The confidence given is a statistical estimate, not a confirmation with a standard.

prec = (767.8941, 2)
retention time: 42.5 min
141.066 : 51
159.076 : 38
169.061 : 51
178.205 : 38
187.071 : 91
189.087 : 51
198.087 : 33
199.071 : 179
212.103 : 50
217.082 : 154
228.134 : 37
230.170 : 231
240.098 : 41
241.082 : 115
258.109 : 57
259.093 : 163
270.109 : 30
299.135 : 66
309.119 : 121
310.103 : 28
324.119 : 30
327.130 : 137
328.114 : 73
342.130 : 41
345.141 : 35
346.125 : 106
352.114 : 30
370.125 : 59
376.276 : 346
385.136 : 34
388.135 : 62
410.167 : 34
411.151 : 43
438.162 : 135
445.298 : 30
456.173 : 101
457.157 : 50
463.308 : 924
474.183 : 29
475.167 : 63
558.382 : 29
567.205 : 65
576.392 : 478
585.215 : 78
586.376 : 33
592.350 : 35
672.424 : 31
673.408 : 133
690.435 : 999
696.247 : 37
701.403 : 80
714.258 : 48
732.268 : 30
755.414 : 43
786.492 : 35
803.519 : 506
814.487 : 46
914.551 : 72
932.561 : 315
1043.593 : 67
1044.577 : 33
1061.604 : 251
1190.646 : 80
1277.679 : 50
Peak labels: y1+ 376.276; y2+ 463.308; y3+ 576.392; y4+ 690.435; y5+ 803.519; y6+ 932.561; y7+ 1061.604; y8+ 1190.646; y9+ 1277.679; b2+ 187.071; b3+ 258.109; b4+ 345.141; b5+ 474.183; b7+ 732.268; y2-H2O+ 445.298; y3-H2O+ 558.382; y4-H2O+ 672.424; y4-NH3+ 673.408; y5-NH3+ 786.492; y6-H2O+ 914.551; y7-H2O+ 1043.593; y7-NH3+ 1044.577; b2-H2O+ 169.061; b3-H2O+ 240.098; b4-H2O+ 327.130; b5-H2O+ 456.173; b6-H2O+ 585.215; b7-H2O+ 714.258; a2+ 159.076; int(SE-CO) 189.087; int(SE-H2O) 199.071; int(SE) 217.082; int(IN) 228.134; int(EE-H2O) 241.082; int(EE) 259.093; int(SEE-H2O) 328.114; int(SEE) 346.125; int(EEE-H2O) 370.125; int(EEE) 388.135; int(SEEE) 475.167; whole tag 230.170
Putative IDs:
1. EGASEEEINLSK[+229.1629]	99%
Modifications: a TMT 6/10/11-plex tag on K12
Theoretical neutral mass: 1533.7725 Da
Share of listed intensity explained: 85%
Bonds covered: 10 of 11
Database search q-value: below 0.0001
Neutral mass: 1533.774 Da
Residues whose order the peaks leave open: E1-G2

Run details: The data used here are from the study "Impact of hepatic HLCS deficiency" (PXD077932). Organism of origin: Mus musculus. Experimental condition: run type: fraction series; material: liver; genotype: Hlcs floxed; time: 24 h fasted; tmt mix: eGFP-injected control and iCre-injected Hlcs liver knockout; fraction: 13. The digestion used trypsin. MS2 spectra: HCD, acquired on Orbitrap Fusion Lumos.